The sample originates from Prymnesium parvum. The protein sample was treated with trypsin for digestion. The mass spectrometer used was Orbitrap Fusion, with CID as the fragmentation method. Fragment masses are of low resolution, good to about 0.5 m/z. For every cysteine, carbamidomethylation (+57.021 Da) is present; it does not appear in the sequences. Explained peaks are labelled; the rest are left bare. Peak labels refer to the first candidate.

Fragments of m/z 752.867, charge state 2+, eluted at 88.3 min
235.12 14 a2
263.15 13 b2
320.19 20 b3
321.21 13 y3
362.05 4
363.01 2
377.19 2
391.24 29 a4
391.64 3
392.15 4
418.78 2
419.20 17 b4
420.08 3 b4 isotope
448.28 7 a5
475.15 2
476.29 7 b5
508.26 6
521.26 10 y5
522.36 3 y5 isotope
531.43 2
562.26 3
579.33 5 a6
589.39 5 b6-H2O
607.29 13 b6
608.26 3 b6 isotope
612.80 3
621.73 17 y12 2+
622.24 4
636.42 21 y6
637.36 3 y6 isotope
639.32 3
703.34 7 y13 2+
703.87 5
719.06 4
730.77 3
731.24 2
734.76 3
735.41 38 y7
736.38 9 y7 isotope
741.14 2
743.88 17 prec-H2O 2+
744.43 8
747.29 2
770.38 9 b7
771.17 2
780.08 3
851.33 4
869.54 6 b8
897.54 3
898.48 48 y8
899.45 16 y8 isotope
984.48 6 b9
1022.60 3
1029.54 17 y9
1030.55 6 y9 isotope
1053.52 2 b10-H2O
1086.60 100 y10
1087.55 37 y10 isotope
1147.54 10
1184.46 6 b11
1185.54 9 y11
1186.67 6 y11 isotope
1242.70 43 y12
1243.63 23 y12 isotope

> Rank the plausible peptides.
VYGVGMYVDSLSSK
Probability correct: 99%
Runners-up: none

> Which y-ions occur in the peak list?
y3, y5, y6, y7, y8, y9, y10, y11, y12 and y13.

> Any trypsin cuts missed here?
No site was missed.